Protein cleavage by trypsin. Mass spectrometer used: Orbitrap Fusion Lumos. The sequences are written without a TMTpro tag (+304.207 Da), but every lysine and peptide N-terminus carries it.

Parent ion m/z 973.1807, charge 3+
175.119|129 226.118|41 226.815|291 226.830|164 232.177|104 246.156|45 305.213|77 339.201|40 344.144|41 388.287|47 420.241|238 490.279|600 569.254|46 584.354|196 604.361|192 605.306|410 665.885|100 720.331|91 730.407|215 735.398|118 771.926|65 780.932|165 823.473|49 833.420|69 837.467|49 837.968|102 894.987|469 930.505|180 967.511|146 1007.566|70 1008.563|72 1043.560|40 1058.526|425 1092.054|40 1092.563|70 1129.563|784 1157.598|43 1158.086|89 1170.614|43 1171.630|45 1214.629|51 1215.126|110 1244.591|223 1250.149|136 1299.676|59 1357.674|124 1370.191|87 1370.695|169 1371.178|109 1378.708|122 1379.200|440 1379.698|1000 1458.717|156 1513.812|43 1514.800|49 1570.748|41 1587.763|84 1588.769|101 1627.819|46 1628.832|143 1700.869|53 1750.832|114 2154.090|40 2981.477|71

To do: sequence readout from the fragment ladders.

The precursor's neutral mass is 2916.520 Da, given m/z 973.1807 and charge 3+.

Beginning at water plus a proton (19.018), read the y ions from the C-terminus:
y1 175.119: +156.101 = R
y2 246.156: +71.037 = A
y4 490.279: +244.123 = perhaps F + P, or L/I + M (order unknown)
y5 605.306: +115.027 = D
y6 720.331: +115.025 = D
y7 833.420: +113.089 = L/I
y9 1058.526: +225.106 = perhaps P + Q (order unknown)
y10 1129.563: +71.037 = A
y11 1244.591: +115.028 = D
y12 1357.674: +113.083 = L/I
y13 1458.717: +101.043 = T
y14 1587.763: +129.046 = E
y15 1750.832: +163.069 = Y
From the last y ion up to MH+: 1166.70 = a gap that this step does not resolve

From the N-terminus, the b series, with one proton (1.007) as its origin:
b1 420.241: +419.234 = D with the terminal +304.21
b3 604.361: +184.120 = perhaps A + L/I (order unknown)
b4 735.398: +131.037 = M

Joining the ladders at b 735.398 and y 1750.832: 432.30 = K(+304.21)

The steps fix D[gap 184.120]MKYETLDA[gap 225.106]LDD[gap 244.123]AR, where a mass stands for residues that they leave open. Leu and Ile weigh the same, so both are written L.

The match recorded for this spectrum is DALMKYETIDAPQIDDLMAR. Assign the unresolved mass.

184.120 = AL (calculated 184.121)
225.106 = PQ (calculated 225.111)
244.123 = LM (calculated 244.125)
Calculated mass 2916.522 Da; observed 2916.520 Da.

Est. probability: 99%
Annotation:
mz,ion
175.119,y1
246.156,y2
490.279,y4
605.306,y5
720.331,y6
833.420,y7
1058.526,y9
1129.563,y10
1244.591,y11
1357.674,y12
1458.717,y13
1587.763,y14
1750.832,y15
1157.598,y17^2
420.241,b1
604.361,b3
735.398,b4
584.354,b5^2
665.885,b6^2
730.407,b7^2
780.932,b8^2
837.467,b9^2
894.987,b10^2
930.505,b11^2
1214.629,b16^2
1570.748,y14-NH3
771.926,b8-H2O^2
967.511,precursor-NH3^3
226.118,internal-PQ
339.201,internal-PQI
344.144,internal-IDD
569.254,internal-PQIDD
305.213,whole tag
1215.126,b16^2 13C
1588.769,y14 13C